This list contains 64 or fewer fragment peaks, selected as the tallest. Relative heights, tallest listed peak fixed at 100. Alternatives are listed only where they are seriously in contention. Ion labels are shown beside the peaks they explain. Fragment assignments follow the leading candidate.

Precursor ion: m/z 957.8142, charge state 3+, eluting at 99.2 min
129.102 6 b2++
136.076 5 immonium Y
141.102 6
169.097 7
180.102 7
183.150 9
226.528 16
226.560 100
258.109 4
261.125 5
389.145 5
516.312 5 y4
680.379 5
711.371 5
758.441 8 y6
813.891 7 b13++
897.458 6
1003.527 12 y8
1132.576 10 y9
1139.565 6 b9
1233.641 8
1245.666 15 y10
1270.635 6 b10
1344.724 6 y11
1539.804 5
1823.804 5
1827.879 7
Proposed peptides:
* KKYENYEALMQEVLENMELVLER (90%)
Modified residues: none
Chemical formula: C126H203N31O41S2
Backbone bonds with an ion: 9 of 22
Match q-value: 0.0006
Precursor neutral mass: 2870.421 Da

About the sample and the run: The sample originates from Fervidobacterium changbaicum. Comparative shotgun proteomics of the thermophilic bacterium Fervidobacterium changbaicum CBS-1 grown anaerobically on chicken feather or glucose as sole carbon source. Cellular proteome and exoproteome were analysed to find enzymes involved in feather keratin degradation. The sample: strain: CBS-1; genome: CP026721. Proteins were proteolysed with trypsin. Acquired on Orbitrap Exploris 480.